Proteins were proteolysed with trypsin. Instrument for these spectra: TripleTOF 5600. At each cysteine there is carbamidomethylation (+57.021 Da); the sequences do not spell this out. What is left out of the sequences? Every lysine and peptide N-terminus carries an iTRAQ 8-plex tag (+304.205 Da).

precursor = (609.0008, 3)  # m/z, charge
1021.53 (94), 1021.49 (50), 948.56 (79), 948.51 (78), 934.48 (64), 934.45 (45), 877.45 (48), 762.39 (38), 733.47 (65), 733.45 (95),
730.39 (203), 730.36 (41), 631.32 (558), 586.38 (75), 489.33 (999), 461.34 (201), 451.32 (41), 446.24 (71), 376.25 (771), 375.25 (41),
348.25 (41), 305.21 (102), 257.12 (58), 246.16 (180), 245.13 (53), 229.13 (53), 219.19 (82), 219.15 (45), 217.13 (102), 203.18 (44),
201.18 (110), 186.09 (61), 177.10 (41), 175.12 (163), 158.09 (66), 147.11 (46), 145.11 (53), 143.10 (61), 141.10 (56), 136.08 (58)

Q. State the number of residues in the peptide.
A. Its length is 15 residues.

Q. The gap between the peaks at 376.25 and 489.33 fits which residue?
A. The spacing of 113.08 matches leucine or isoleucine (L/I), whose residue mass is 113.08.

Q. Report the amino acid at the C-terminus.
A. Arginine, written R.

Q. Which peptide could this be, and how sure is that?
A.
1. ALPFASGFVGQAEAR	0.99

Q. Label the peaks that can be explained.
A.
| m/z | ion |
|---|---|
| 175.12 | y1 |
| 246.16 | y2 |
| 446.24 | y4 |
| 631.32 | y6 |
| 730.39 | y7 |
| 877.45 | y8 |
| 934.48 | y9 |
| 1021.49 | y10 |
| 376.25 | b1 |
| 489.33 | b2 |
| 586.38 | b3 |
| 733.45 | b4 |
| 948.56 | b7 |
| 158.09 | y1-NH3 |
| 229.13 | y2-NH3 |
| 461.34 | a2 |
| 186.09 | int GQ |
| 217.13 | int PF-CO |
| 245.13 | int PF |
| 257.12 | int GQA |
| 305.21 | cleaved tag |

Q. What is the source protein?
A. RuvB-like helicase (Ahy_B09g094897, A0A444XCD3), residues 75 to 89 (other genes whose proteins hold it: 2).

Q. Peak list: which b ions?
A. b1, b2, b3, b4 and b7.

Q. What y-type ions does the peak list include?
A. y1, y2, y4, y6, y7, y8, y9 and y10.